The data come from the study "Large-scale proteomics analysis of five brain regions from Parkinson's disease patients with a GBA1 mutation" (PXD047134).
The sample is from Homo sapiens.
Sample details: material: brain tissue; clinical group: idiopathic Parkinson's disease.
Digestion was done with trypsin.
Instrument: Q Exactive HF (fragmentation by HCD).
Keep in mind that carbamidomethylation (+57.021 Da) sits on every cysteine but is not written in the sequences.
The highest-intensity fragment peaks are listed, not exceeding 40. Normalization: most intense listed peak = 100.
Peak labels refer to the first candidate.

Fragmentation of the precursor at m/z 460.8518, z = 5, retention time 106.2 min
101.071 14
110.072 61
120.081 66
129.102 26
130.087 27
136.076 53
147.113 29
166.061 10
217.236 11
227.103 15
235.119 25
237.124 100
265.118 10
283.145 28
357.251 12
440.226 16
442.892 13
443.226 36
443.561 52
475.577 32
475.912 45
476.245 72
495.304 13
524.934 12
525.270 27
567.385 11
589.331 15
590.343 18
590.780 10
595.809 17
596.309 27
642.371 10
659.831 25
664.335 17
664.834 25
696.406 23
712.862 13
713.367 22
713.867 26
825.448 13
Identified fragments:
ion	m/z
y11++	659.831
y11+++	440.226
b4	495.304
b5 +F	642.371
Imm-Q	101.071
Imm-H	110.072
Imm-F	120.081
Call: RLPQFLQVPSNHEHIEVTR
How sure: low